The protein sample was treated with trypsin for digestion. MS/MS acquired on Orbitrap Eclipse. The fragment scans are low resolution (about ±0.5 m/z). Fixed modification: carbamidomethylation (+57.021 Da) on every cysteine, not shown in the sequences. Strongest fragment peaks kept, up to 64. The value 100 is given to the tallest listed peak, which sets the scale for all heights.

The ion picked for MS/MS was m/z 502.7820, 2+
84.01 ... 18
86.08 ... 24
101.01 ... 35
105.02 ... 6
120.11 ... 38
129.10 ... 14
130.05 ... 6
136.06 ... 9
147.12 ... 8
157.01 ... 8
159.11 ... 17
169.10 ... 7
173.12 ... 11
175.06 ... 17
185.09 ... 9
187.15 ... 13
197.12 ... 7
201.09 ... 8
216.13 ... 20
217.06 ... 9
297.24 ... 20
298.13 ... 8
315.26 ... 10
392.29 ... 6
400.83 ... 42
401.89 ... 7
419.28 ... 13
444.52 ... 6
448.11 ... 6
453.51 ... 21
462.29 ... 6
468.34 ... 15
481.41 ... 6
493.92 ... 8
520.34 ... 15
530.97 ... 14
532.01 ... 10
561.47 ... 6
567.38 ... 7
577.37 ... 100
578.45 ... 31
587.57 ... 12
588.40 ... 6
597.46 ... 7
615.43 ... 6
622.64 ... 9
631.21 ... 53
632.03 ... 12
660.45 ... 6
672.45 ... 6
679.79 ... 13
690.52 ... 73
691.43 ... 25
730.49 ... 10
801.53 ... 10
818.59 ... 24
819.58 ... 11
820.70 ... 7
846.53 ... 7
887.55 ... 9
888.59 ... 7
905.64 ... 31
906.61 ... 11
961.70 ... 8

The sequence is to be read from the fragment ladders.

Precursor record: m/z 502.7820 | charge 2+ | neutral mass 1003.549 Da.

y series, C-terminal residue first, counted from water plus a proton (19.018):
y1 175.06: +156.04 = R
y3 419.28: +244.22 = possibly D + E, or F + P, or L/I + M, or M(+15.99) + P (order not shown)
y4 520.34: +101.06 = T
y5 577.37: +57.03 = G
y6 690.52: +113.15 = L/I
y7 818.59: +128.07 = K/Q
y8 905.64: +87.05 = S
Difference between MH+ and the last y ion: 98.92 = V

The b-ion series, read from the N-terminus, with a start of 1.007 (one proton):
b? 187.15: +186.14 = possibly W, or A + D, or E + G, or S + V (order not shown)
b? 315.26: +128.11 = K/Q

From these steps alone: VS(K/Q)LGT[244.22]R. L = Leu or Ile.

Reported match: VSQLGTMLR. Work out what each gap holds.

244.22 Da is ML, whose residues add up to 244.125.
Total: 1003.548 Da calculated, 1003.549 Da from the precursor.

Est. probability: 99%
Fragment matches:
| m/z | ion |
|---|---|
| 86.08 | Imm-L/I |
| 159.11 | a2 |
| 169.10 | b2-H2O |
| 175.06 | y1 |
| 187.15 | b2 |
| 297.24 | b3-H2O |
| 315.26 | b3 |
| 400.83 | y7-H2O++ |
| 419.28 | y3 |
| 453.51 | y8++ |
| 468.34 | b5-NH3 |
| 493.92 | precursor-H2O++ |
| 520.34 | y4 |
| 577.37 | y5 |
| 578.45 | y5 isotope |
| 672.45 | y6-H2O |
| 690.52 | y6 |
| 691.43 | y6 isotope |
| 801.53 | y7-NH3 |
| 818.59 | y7 |
| 819.58 | y7 isotope |
| 887.55 | y8-H2O |
| 905.64 | y8 |
| 906.61 | y8 isotope |